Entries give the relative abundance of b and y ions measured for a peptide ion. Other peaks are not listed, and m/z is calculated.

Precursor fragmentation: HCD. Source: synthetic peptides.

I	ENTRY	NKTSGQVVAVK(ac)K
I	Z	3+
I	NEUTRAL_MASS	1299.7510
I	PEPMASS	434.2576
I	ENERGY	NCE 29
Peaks
487.324;100.0 <y4>, 586.392;62.0 <y5>, 616.305;58.0 <b6>, 317.218;51.0 <y2>
715.373;35.0 <b7>, 416.287;34.0 <y3>, 685.461;15.0 <y6>, 308.656;12.0 <b6^2>
488.246;10.0 <b5>, 147.113;7.0 <y1>, 243.145;7.0 <b2>, 293.700;7.0 <y5^2>
344.193;5.0 <b3>, 358.190;3.0 <b7^2>, 431.225;3.0 <b4>, 244.166;2.0 <y4^2>
814.442;2.0 <b8>
//

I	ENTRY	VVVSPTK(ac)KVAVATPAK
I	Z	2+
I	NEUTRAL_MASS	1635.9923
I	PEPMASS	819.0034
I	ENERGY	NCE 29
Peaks
670.401;100.0 <y13^2>, 315.203;87.0 <y3>, 626.885;86.0 <y12^2>, 199.144;77.0 <b2>
719.935;71.0 <y14^2>, 1252.762;63.0 <y12>, 1339.794;40.0 <y13>, 298.213;27.0 <b3>
147.113;20.0 <y1>, 1322.804;17.0 <b13>, 385.245;16.0 <b4>, 487.287;16.0 <y5>
884.556;16.0 <y9>, 416.250;15.0 <y4>, 769.469;14.0 <y15^2>, 1438.863;14.0 <y14>
657.393;12.0 <y7>, 526.329;11.0 <b10^2>, 586.356;7.0 <y6>, 1051.651;7.0 <b10>
756.461;6.0 <y8>, 218.150;4.0 <y2>, 661.906;4.0 <b13^2>, 1221.757;4.0 <b12>
//

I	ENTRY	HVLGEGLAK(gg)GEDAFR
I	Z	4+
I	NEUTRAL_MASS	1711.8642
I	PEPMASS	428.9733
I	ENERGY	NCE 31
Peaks
694.315;100.0 <y6>, 593.304;61.0 <b6>, 504.249;37.0 <y8^2>, 508.251;35.0 <y4>
407.240;33.0 <b4>, 393.224;30.0 <y3>, 237.135;27.0 <b2>, 468.730;27.0 <y7^2>
322.187;25.0 <y2>, 175.119;17.0 <y1>, 536.283;17.0 <b5>, 350.219;16.0 <b3>
637.294;9.0 <y5>, 706.388;8.0 <b7>, 936.453;6.0 <y7>, 297.156;4.0 <b6^2>
777.425;4.0 <b8>, 560.791;3.0 <y9^2>, 1007.490;3.0 <y8>, 268.645;2.0 <b5^2>
589.302;2.0 <y10^2>
//

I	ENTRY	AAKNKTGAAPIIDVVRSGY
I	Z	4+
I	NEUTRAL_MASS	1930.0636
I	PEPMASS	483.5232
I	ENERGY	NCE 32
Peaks
581.304;100.0 <y5>, 795.400;94.0 <y7>, 512.301;88.0 <b11^2>, 455.759;69.0 <b10^2>
680.373;43.0 <y6>, 407.233;37.0 <b9^2>, 482.236;32.0 <y4>, 626.356;27.0 <b13^2>
182.081;18.0 <y1>, 813.458;18.0 <b9>, 143.081;12.0 <b2>, 513.314;12.0 <b5>
908.484;9.0 <y8>, 671.383;8.0 <b7>, 568.843;7.0 <b12^2>, 385.219;6.0 <b4>
340.690;5.0 <y6^2>, 742.421;5.0 <b8>, 1023.595;4.0 <b11>, 326.135;3.0 <y3>
371.714;3.0 <b8^2>, 483.952;3.0 <b15^3>, 239.103;2.0 <y2>, 271.176;2.0 <b3>
291.156;2.0 <y5^2>, 511.287;2.0 <y9^2>, 454.745;1.0 <y8^2>, 584.004;1.0 <b18^3>
910.510;1.0 <b10>
//

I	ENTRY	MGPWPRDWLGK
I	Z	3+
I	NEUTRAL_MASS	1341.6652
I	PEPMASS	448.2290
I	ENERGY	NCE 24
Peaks
606.320;100.0 <y10^2>, 577.809;35.0 <y9^2>, 436.243;10.0 <y7^2>, 189.069;7.0 <b2>
529.283;7.0 <y8^2>, 871.478;7.0 <y7>, 204.134;5.0 <y2>, 147.113;3.0 <y1>
503.298;3.0 <y4>
//

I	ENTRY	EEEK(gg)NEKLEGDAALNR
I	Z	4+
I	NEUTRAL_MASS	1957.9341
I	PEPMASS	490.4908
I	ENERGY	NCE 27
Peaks
402.246;100.0 <y3>, 473.283;45.0 <y4>, 289.162;43.0 <y2>, 544.320;11.0 <y5>
201.627;8.0 <y3^2>, 708.318;7.0 <b11^2>, 743.836;7.0 <b12^2>, 175.119;6.0 <y1>
237.145;6.0 <y4^2>, 716.369;5.0 <y7>, 259.092;3.0 <b2>, 272.664;2.0 <y5^2>
659.347;2.0 <y6>, 779.355;2.0 <b13^2>, 1001.453;2.0 <b7>, 372.184;1.0 <b8^3>
622.294;1.0 <b9^2>, 845.411;1.0 <y8>
//

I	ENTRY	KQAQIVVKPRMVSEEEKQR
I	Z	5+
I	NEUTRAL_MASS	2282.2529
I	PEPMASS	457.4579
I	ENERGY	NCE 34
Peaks
694.851;100.0 <y11^2>, 175.119;48.4 <y1>, 758.899;31.2 <y12^2>, 539.291;26.9 <y13^3>
808.433;21.5 <y13^2>, 572.314;20.4 <y14^3>, 456.257;19.4 <b4>, 506.268;18.3 <y12^3>
303.178;15.1 <y2>, 569.341;15.1 <b5>, 463.570;11.8 <y11^3>, 431.272;9.7 <y3>
689.358;9.7 <y5>, 280.661;5.4 <y4^2>, 328.198;4.3 <b3>, 345.182;4.3 <y5^2>
575.322;4.3 <b15^3>, 610.008;4.3 <y15^3>, 818.400;4.3 <y6>, 857.967;4.3 <y14^2>
216.140;3.2 <y3^2>, 257.161;3.2 <b2>, 409.704;3.2 <y6^2>, 453.220;3.2 <y7^2>
646.325;3.2 <y10^2>, 905.432;3.2 <y7>
//

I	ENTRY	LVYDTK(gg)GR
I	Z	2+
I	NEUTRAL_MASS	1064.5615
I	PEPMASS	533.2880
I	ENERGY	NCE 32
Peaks
853.416;100.0 <y6>, 690.353;30.0 <y5>, 575.326;27.0 <y4>, 213.160;19.0 <b2>
952.485;10.0 <y7>, 427.212;7.0 <y6^2>, 474.278;5.0 <y3>, 232.140;4.0 <y2>
175.119;2.0 <y1>, 288.167;1.0 <y4^2>, 476.746;1.0 <y7^2>
//

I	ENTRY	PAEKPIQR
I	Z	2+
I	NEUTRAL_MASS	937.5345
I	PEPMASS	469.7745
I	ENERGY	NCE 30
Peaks
513.314;100.0 <y4>, 770.452;49.0 <y6>, 841.489;35.0 <y7>, 421.248;30.0 <y7^2>
169.097;29.0 <b2>, 298.140;29.0 <b3>, 641.409;29.0 <y5>, 426.235;12.0 <b4>
175.119;9.0 <y1>, 321.208;5.0 <y5^2>, 385.730;4.0 <y6^2>, 416.262;3.0 <y3>
764.430;3.0 <b7>, 303.178;2.0 <y2>, 257.161;1.0 <y4^2>
//

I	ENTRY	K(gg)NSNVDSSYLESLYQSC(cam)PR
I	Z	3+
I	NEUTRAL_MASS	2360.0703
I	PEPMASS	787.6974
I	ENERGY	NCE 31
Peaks
810.356;100.0 <y6>, 647.293;47.0 <y5>, 519.234;42.0 <y4>, 1010.472;40.0 <y8>
1139.515;27.0 <y9>, 272.172;23.0 <y2>, 432.202;19.0 <y3>, 923.440;19.0 <y7>
1109.486;19.0 <b9>, 946.422;15.0 <b8>, 657.331;11.0 <b5>, 772.358;8.0 <b6>
1252.599;7.0 <y10>, 859.390;6.0 <b7>, 175.119;5.0 <y1>, 405.682;5.0 <y6^2>
386.683;4.0 <b6^2>, 558.263;4.0 <b4>, 611.789;4.0 <b10^2>, 676.310;4.0 <b11^2>
1222.570;4.0 <b10>, 357.188;3.0 <b2>, 555.247;3.0 <b9^2>, 719.826;3.0 <b12^2>
444.220;2.0 <b3>, 776.368;2.0 <b13^2>, 1351.612;2.0 <b11>, 430.199;1.0 <b7^2>
1438.645;1.0 <b12>, 1551.729;1.0 <b13>
//

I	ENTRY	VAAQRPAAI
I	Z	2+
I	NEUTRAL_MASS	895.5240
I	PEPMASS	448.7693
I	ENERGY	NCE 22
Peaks
726.426;100.0 <y7>, 171.113;65.0 <b2>, 797.463;39.0 <y8>, 363.716;29.0 <y7^2>
383.222;26.0 <b8^2>, 655.389;23.0 <y6>, 132.102;18.0 <y1>, 527.330;18.0 <y5>
399.235;16.0 <y8^2>, 765.437;16.0 <b8>, 242.150;15.0 <b3>, 526.310;14.0 <b5>
371.229;11.0 <y4>, 694.399;9.0 <b7>, 203.139;8.0 <y2>, 370.208;5.0 <b4>
347.703;4.0 <b7^2>, 328.198;2.0 <y6^2>
//

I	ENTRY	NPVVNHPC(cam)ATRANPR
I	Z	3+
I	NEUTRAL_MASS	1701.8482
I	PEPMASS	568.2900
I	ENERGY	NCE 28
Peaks
696.849;100.0 <y12^2>, 647.315;54.4 <y11^2>, 746.383;33.3 <y13^2>, 521.764;24.6 <y9^2>
311.171;19.3 <b3>, 590.294;17.5 <y10^2>, 212.103;10.5 <b2>, 410.240;5.3 <b4>
524.283;3.5 <b5>, 661.342;3.5 <b6>, 794.910;3.5 <y14^2>
//

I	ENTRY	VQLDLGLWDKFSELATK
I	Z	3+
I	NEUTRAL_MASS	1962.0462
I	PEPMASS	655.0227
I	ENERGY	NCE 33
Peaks
228.134;100.0 <b2>, 868.467;80.0 <y15^2>, 248.160;48.0 <y2>, 754.411;48.0 <y13^2>
697.869;43.0 <y12^2>, 811.925;43.0 <y14^2>, 795.425;31.0 <y7>, 1224.626;31.0 <y10>
319.198;28.0 <y3>, 1038.547;27.0 <y9>, 923.520;26.0 <y8>, 147.113;22.0 <y1>
612.817;22.0 <y10^2>, 648.356;22.0 <y6>, 432.282;20.0 <y4>, 669.359;12.0 <y11^2>
932.496;9.0 <y16^2>, 1394.731;9.0 <y12>, 561.324;7.0 <y5>, 341.218;6.0 <b3>
462.263;5.0 <y8^2>, 456.245;4.0 <b4>, 519.777;3.0 <y9^2>, 1040.541;3.0 <b9>
1337.710;3.0 <y11>, 925.514;2.0 <b8>, 1622.842;2.0 <y14>, 1507.816;1.0 <y13>
//

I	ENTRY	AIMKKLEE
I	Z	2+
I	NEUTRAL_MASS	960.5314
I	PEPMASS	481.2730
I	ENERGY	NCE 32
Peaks
777.417;100.0 <y6>, 646.377;49.0 <y5>, 185.128;38.0 <b2>, 518.282;38.0 <y4>
389.212;34.0 <y6^2>, 445.754;26.0 <y7^2>, 148.060;20.0 <y1>, 685.443;8.0 <b6>
407.746;5.0 <b7^2>, 814.486;5.0 <b7>, 572.359;4.0 <b5>, 277.103;3.0 <y2>
316.169;3.0 <b3>, 390.187;3.0 <y3>, 890.502;3.0 <y7>, 444.264;1.0 <b4>
//